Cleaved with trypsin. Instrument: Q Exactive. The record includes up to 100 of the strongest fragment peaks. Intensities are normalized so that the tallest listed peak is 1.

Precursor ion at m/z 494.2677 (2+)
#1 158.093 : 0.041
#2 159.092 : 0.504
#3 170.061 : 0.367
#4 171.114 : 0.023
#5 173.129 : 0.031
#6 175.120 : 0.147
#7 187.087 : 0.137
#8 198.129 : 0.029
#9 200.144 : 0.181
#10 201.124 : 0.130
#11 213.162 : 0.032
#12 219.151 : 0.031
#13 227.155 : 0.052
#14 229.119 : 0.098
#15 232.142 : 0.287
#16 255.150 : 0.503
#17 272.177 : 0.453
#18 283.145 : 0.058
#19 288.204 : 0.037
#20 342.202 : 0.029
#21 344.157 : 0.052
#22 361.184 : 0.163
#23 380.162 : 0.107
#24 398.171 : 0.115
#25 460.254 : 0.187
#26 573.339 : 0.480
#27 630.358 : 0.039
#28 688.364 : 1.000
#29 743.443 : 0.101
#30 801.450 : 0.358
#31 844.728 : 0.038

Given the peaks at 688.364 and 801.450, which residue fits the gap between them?
The gap comes to 113.086. The residue that fits is leucine or isoleucine (L/I), residue mass 113.084.

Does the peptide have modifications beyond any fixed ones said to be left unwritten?
None.

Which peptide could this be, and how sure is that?
WLDLVEGR
Estimated probability: 99%
Other candidates: -

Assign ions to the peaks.
688.364 y6 | 159.092 imm W | 573.339 y5 | 272.177 a2 | 801.450 y7 | 232.142 y2 | 460.254 y4 | 361.184 y3 | 175.120 y1 | 201.124 LD-CO internal | 229.119 LD internal | 344.157 y3-NH3 | 158.093 y1-NH3 | 213.162 LV internal | 342.202 LDL internal

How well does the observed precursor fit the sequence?
Calculation gives m/z 494.2665, hence an error of +2.3 ppm.